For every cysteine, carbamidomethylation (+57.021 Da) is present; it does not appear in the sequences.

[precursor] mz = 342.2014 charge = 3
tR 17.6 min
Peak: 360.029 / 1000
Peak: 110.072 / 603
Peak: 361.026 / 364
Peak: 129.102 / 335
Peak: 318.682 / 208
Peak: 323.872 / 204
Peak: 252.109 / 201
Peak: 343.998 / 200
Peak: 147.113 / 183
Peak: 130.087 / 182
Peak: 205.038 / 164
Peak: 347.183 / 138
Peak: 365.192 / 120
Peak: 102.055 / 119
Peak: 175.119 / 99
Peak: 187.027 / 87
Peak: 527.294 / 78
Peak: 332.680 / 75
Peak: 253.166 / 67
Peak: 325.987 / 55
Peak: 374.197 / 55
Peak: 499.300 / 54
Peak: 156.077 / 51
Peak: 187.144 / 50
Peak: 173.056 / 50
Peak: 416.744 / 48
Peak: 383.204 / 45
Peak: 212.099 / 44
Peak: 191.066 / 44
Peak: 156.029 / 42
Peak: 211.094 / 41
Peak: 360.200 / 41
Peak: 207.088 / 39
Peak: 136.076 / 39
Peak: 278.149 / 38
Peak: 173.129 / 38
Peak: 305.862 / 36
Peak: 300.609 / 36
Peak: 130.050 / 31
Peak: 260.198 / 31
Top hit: LRQEHTLK
ID confidence: near certain, 98%
Modifications: none | Formula: C44H77N15O13 | Theoretical neutral mass: 1023.5825 Da | Backbone bonds with an ion: 4 of 7 | Precursor neutral mass: 1023.582 Da | Stretches of unproven order: L1-E4
What each peak is: E immonium (102.055); H immonium (110.072); y1-H2O (129.102); y1-NH3 (130.087); y1 (147.113); b2-NH3 (253.166); y2 (260.198); b5++ (332.680); b6-H2O++ (374.197); b6++ (383.204); a4 (499.300); b4 (527.294)

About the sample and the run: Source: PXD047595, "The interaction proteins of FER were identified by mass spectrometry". The sample analysed here came from Arabidopsis thaliana. Sample details: genotype: FER-GFP transgenic; treatment: FER-GFP pull-down. The enzyme used for digestion was trypsin. Acquisition: HCD on Q Exactive Plus.